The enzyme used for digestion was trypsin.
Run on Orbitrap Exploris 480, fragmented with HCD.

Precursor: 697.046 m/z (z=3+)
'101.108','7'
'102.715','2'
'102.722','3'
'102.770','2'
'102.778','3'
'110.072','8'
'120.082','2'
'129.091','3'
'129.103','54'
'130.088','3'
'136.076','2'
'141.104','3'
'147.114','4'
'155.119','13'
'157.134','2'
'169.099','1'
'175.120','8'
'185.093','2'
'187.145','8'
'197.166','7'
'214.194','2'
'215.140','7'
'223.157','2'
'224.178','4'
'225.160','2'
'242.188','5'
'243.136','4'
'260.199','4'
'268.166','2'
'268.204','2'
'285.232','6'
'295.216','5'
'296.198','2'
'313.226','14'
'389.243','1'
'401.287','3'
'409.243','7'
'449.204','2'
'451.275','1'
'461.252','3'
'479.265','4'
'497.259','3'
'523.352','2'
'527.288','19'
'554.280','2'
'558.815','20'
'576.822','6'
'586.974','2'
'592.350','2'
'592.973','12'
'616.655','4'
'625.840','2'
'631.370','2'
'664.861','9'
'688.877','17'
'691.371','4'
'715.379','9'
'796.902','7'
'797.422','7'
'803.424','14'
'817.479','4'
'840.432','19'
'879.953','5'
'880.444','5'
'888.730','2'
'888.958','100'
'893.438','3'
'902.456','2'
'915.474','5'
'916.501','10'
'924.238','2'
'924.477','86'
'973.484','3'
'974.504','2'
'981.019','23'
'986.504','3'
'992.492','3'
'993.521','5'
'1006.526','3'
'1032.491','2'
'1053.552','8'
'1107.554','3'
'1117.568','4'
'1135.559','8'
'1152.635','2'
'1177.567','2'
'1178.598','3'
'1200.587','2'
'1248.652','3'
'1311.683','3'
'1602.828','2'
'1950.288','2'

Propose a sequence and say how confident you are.
* KIAPSYTPDALDRMEILR - 99%

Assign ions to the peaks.
101.108 a1, 136.076 Imm-Y, 141.104 internal AP-CO, 169.099 internal AP, 175.120 y1, 185.093 internal PS, 214.194 a2, 224.178 b2-H2O, 225.160 b2-NH3, 242.188 b2, 285.232 a3, 295.216 b3-H2O, 296.198 b3-NH3, 313.226 b3, 401.287 y3, 409.243 y6^2, 449.204 internal PSYT, 558.815 y9^2, 592.973 y15^3, 616.655 y16^3, 664.861 y11^2, 691.371 precursor-NH3^3, 715.379 y12^2, 817.479 y6, 840.432 y14^2, 879.953 y15-H2O^2, 880.444 y15-NH3^2, 888.958 y15^2, 915.474 y7-NH3, 924.477 y16^2, 981.019 y17^2, 1311.683 y11-NH3
Probably co-isolated: ELVHLGDELELK (2+), giving 147.114 y1, 243.136 b2, 260.199 y2, 389.243 y3, 479.265 b4, 592.350 b5, 631.370 y5, 803.424 y7, 893.438 b8, 916.501 y8, 1006.526 b9, 1152.635 y10, 1248.652 b11